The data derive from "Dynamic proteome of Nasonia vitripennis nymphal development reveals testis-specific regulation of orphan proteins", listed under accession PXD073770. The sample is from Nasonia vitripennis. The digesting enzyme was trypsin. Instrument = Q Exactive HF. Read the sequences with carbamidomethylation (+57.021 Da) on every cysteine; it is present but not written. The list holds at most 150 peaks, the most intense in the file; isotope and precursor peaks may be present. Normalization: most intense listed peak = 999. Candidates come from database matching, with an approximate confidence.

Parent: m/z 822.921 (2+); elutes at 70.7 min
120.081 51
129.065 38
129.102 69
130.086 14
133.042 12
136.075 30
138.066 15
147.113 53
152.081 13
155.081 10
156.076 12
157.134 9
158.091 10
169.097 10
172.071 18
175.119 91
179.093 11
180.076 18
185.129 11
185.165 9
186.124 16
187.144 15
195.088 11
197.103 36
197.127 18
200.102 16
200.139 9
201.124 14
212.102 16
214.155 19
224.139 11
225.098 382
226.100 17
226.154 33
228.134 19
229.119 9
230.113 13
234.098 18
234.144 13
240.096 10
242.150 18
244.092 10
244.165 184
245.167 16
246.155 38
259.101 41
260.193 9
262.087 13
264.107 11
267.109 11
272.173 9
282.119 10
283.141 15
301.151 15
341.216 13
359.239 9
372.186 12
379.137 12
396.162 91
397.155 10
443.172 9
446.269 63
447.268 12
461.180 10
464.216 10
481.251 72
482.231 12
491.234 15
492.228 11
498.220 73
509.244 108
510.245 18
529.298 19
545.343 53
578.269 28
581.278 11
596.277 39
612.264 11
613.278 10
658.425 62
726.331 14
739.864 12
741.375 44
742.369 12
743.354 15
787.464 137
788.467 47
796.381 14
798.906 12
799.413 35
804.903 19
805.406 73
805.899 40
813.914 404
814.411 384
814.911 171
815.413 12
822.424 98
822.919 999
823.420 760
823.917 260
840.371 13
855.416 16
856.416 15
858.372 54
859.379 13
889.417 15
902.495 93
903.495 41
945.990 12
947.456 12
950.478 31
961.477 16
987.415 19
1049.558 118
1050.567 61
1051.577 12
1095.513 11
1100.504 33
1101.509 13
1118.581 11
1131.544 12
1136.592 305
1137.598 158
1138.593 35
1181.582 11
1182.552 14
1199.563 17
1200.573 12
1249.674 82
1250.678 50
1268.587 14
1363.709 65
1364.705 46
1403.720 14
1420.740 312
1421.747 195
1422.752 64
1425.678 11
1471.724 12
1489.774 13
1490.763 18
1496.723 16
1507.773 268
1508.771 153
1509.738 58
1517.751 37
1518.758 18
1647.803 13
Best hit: HSGNLSFDEIVSIAR, 99%
Modifications: none; Theoretical neutral mass: 1643.8267 Da; Share of listed intensity explained: 80%; Protein match: Large ribosomal subunit protein uL11 (100117287, A0A7M7GFI7); Taxon: Nasonia vitripennis; Residues the ladder does not order: none
Peaks accounted for:
822.919	precursor++
823.420	precursor++ M+1
813.914	precursor-H2O++
814.411	precursor-H2O++ M+1
225.098	b(2)+
1420.740	y(13)+
1136.592	y(10)+
1507.773	y(14)+
823.917	precursor++ M+2
1421.747	y(13)+ M+1
814.911	precursor-H2O++ M+2
1137.598	y(10)+ M+1
1508.771	y(14)+ M+1
787.464	y(7)+
1049.558	y(9)+
509.244	b(5)+
902.495	y(8)+
396.162	b(4)+
175.119	y(1)+
1249.674	y(11)+
481.251	a(5)+
1363.709	y(12)+
1422.752	y(13)+ M+2
446.269	y(4)+
658.425	y(6)+
1050.567	y(9)+ M+1
858.372	b(8)+
545.343	y(5)+
120.081	imm F
1250.678	y(11)+ M+1
788.467	y(7)+ M+1
1364.705	y(12)+ M+1
259.101	internal SGN
903.495	y(8)+ M+1
596.277	b(6)+
246.155	y(2)+
197.103	a(2)+
1138.593	y(10)+ M+2
1100.504	b(10)+
578.269	b(6)-H2O+
987.415	b(9)+
228.134	internal NL
510.245	b(5)+ M+1
172.071	internal GN
1490.763	y(14)-NH3+
1199.563	b(11)+
226.100	b(2)+ M+1
491.234	b(5)-H2O+
743.354	b(7)+
1403.720	y(13)-NH3+
1268.587	b(12)-H2O+
201.124	internal LS
1182.552	b(11)-NH3+
1489.774	y(14)-H2O+
840.371	b(8)-H2O+
1101.509	b(10)+ M+1
859.379	b(8)+ M+1
379.137	b(4)-NH3+
1200.573	b(11)+ M+1
372.186	internal SGNL
1051.577	y(9)+ M+2
815.413	precursor-H2O++ M+3
1118.581	y(10)-H2O+
185.129	internal IA
264.107	b(3)-H2O+
282.119	b(3)+
158.091	y(1)-NH3+
359.239	y(3)+
200.139	internal NL-CO
157.134	internal IA-CO
Apparently also in the isolation window: AGATCIGIIEHDGSIINPDGIDPK (3+, m/z 821.75): b(2)+ 129.065, y(1)+ 147.113, b(3)+ 200.102, y(2)+ 244.165, b(4)+ 301.151, b(5)+ 461.180, y(5)+ 529.298, y(7)+ 741.375, y(8)+ 855.416